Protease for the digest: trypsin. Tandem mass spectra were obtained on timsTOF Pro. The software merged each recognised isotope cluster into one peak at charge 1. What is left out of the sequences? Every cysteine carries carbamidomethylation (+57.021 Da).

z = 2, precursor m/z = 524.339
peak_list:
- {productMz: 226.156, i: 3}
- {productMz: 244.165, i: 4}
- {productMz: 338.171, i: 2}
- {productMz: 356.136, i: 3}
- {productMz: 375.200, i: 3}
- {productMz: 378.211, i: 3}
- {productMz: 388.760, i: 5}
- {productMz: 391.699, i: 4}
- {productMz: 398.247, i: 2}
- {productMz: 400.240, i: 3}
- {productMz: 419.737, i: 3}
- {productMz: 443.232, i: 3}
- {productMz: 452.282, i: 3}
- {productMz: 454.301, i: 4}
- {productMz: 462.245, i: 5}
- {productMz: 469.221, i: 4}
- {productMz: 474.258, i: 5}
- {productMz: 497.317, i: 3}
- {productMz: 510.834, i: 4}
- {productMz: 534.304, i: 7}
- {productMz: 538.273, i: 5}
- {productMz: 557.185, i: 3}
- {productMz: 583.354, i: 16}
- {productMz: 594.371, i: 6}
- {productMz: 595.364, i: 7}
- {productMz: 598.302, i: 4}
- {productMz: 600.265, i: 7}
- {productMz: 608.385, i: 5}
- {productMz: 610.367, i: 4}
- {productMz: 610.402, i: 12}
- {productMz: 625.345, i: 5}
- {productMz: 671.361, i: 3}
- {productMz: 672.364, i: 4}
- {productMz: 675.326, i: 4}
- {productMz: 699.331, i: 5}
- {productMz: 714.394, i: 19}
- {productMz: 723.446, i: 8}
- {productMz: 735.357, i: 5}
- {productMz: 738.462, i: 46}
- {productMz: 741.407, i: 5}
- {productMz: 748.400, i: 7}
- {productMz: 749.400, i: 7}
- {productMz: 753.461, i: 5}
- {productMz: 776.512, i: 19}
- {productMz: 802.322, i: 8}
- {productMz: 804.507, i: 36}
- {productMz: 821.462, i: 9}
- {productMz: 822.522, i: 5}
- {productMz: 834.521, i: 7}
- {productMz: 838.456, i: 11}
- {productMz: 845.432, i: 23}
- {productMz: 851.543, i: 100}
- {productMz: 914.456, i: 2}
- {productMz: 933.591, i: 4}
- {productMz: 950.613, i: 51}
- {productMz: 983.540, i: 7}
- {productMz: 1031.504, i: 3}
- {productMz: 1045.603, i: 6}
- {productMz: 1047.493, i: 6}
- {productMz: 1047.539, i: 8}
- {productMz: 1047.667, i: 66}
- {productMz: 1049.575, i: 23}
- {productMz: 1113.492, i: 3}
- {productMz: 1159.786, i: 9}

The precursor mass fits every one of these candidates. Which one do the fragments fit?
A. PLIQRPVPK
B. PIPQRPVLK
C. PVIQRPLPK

The answer is C.

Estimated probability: 99%
Assignments:
- 244.165: y2
- 454.301: y4
- 610.402: y5
- 738.462: y6
- 851.543: y7
- 950.613: y8
- 594.371: b5
- 804.507: b7
- 226.156: y2-H2O
- 834.521: y7-NH3
- 933.591: y8-NH3
- 776.512: a7
- 1047.667: parent
- 398.247: internal IQR
- 497.317: internal VIQR